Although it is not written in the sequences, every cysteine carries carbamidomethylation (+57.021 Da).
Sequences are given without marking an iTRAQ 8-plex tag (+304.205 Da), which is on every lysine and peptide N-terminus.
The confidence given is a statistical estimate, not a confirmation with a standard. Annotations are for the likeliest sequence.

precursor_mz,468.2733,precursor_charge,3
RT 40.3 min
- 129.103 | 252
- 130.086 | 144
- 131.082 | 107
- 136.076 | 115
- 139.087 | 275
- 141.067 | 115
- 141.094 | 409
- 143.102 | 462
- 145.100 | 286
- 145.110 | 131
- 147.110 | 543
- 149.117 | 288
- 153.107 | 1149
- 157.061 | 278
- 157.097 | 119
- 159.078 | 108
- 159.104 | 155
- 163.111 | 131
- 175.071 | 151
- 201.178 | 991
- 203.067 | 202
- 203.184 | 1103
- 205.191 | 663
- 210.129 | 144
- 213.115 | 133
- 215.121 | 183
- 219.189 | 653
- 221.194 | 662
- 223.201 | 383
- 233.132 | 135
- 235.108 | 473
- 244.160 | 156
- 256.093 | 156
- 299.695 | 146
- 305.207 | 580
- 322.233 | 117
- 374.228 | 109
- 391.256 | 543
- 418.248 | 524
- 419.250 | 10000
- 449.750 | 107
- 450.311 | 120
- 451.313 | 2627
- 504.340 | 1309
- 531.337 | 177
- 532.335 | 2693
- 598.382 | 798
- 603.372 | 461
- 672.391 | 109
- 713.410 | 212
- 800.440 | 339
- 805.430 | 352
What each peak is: 419.250: b1+; 532.335: b2+; 451.313: y1+; 504.340: a2+; 598.382: y2+; 391.256: a1+; 603.372: b3+; 805.430: b5+; 800.440: y4+; 713.410: y3+; 203.067: internal SD; 175.071: internal SD-CO; 299.695: y2++; 672.391: b4-H2O+
Likeliest peptide: NIASDFK
How sure: confident, 99%
Modifications: only the fixed ones | Molecular formula: C49[13C]14H103N15[15N]2O18 | Monoisotopic mass: 1401.8077 Da | Precursor error: -6.9 ppm | Explained intensity: 61% | Residues whose order the peaks leave open: none

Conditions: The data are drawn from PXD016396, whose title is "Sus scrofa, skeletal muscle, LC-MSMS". Sample source (organism): Sus scrofa domesticus. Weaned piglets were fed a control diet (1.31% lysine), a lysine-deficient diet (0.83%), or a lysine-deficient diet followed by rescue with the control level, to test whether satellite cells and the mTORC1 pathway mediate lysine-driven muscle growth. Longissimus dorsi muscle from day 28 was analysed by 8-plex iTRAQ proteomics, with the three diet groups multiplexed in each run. Recorded for this sample: run type: fraction series; strain: Duroc x Landrace x Large White crossbred; material: longissimus dorsi skeletal muscle; multiplexed diets: control (1.31% lysine), lysine deficiency (0.83% lysine), lysine rescue, pooled reference; fraction: 12. The proteins were cleaved with trypsin. Recorded with HCD fragmentation (instrument: Orbitrap Fusion).